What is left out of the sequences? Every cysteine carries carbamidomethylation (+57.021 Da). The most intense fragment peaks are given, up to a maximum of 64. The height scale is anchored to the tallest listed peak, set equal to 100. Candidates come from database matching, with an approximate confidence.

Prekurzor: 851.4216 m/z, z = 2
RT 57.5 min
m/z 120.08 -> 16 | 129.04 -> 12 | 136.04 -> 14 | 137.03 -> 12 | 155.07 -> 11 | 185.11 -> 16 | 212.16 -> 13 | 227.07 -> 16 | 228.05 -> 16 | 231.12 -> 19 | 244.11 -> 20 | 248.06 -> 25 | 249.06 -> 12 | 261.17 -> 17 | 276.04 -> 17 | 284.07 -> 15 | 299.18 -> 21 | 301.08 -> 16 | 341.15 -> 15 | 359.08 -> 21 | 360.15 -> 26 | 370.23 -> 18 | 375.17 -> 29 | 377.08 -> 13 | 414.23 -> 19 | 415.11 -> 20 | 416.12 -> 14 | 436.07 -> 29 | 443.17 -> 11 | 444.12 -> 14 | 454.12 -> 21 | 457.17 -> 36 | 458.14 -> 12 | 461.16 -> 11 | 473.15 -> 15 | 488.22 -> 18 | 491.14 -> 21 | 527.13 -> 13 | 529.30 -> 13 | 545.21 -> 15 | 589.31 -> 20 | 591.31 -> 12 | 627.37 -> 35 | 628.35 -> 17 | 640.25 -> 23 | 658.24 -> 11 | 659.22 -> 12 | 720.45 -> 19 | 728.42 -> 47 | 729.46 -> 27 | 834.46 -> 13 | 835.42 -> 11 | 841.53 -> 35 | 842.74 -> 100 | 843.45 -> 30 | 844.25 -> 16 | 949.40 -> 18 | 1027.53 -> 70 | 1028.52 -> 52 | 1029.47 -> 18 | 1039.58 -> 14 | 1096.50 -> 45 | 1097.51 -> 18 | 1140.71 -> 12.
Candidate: QDGCTIWLTGLSASGK(+8.01) (99%)
Elemental formula: C66[13C]6H116N18[15N]2O25S; Precursor mass error: +0.2 ppm; Matched intensity: 47%; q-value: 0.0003; Source protein: Adenylyl-sulfate kinase (MET14, Q02196); Position in protein: 22-37; Observed mass: 1700.829 Da; Order not shown by the fragments: Q1-D2, G10-L11
Fragment annotation:
m/z 120.08 -> 16 (unassigned) | 129.04 -> 12 (unassigned) | 136.04 -> 14 (unassigned) | 137.03 -> 12 (unassigned) | 155.07 -> 11 (y1) | 185.11 -> 16 (unassigned) | 212.16 -> 13 (y2) | 227.07 -> 16 (b2-NH3) | 228.05 -> 16 (unassigned) | 231.12 -> 19 (unassigned) | 244.11 -> 20 (b2) | 248.06 -> 25 (unassigned) | 249.06 -> 12 (unassigned) | 261.17 -> 17 (unassigned) | 276.04 -> 17 (unassigned) | 284.07 -> 15 (b3-NH3) | 299.18 -> 21 (y3) | 301.08 -> 16 (b3) | 341.15 -> 15 (unassigned) | 359.08 -> 21 (unassigned) | 360.15 -> 26 (unassigned) | 370.23 -> 18 (y4) | 375.17 -> 29 (unassigned) | 377.08 -> 13 (unassigned) | 414.23 -> 19 (unassigned) | 415.11 -> 20 (unassigned) | 416.12 -> 14 (unassigned) | 436.07 -> 29 (unassigned) | 443.17 -> 11 (b4-H2O) | 444.12 -> 14 (b4-NH3) | 454.12 -> 21 (unassigned) | 457.17 -> 36 (y5) | 458.14 -> 12 (y5 isotope) | 461.16 -> 11 (b4) | 473.15 -> 15 (unassigned) | 488.22 -> 18 (unassigned) | 491.14 -> 21 (unassigned) | 527.13 -> 13 (unassigned) | 529.30 -> 13 (unassigned) | 545.21 -> 15 (b5-NH3) | 589.31 -> 20 (unassigned) | 591.31 -> 12 (unassigned) | 627.37 -> 35 (y7) | 628.35 -> 17 (y7 isotope) | 640.25 -> 23 (unassigned) | 658.24 -> 11 (b6-NH3) | 659.22 -> 12 (unassigned) | 720.45 -> 19 (unassigned) | 728.42 -> 47 (y8) | 729.46 -> 27 (y8 isotope) | 834.46 -> 13 (unassigned) | 835.42 -> 11 (unassigned) | 841.53 -> 35 (y9) | 842.74 -> 100 (precursor-H2O^2+) | 843.45 -> 30 (unassigned) | 844.25 -> 16 (unassigned) | 949.40 -> 18 (unassigned) | 1027.53 -> 70 (y10) | 1028.52 -> 52 (y10 isotope) | 1029.47 -> 18 (unassigned) | 1039.58 -> 14 (unassigned) | 1096.50 -> 45 (unassigned) | 1097.51 -> 18 (unassigned) | 1140.71 -> 12 (y11).

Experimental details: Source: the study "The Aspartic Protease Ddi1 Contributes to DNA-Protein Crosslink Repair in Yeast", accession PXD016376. The analysed material came from Saccharomyces cerevisiae. Sample details: material: chromatin fraction. Protein digestion was performed with trypsin. Tandem mass spectra were obtained on Orbitrap Fusion by means of HCD fragmentation. Fragment tolerance: 0.5 m/z.